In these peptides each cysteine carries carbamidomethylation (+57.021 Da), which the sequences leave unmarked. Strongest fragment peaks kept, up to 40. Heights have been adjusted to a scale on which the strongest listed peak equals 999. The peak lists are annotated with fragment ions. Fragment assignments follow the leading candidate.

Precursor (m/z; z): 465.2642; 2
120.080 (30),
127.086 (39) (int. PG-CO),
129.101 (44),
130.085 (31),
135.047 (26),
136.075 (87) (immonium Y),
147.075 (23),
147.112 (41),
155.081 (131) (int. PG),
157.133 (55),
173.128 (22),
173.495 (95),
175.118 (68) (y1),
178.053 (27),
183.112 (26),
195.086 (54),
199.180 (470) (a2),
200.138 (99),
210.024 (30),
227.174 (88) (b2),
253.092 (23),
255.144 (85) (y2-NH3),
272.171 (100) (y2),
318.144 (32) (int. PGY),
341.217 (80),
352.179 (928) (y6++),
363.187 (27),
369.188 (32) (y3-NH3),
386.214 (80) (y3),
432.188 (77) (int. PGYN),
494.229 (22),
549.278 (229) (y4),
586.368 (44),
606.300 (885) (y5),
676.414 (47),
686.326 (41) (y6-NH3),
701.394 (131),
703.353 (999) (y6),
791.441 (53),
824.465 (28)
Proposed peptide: LIPGYNPR
Estimated confidence: almost certain, 99%
Other contenders: none
Modified residues: none
Elemental formula: C43H68N12O11
Precursor error: +0.9 ppm
Matched intensity: 81%
Backbone bonds with an ion: 6 of 7
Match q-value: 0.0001
Residues the ladder does not order: none

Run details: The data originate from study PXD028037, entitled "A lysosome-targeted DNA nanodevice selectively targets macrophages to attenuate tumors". The sample comes from Mus musculus. The peptides result from digestion with trypsin. Precursors were fragmented using HCD; instrument: Orbitrap Fusion Lumos.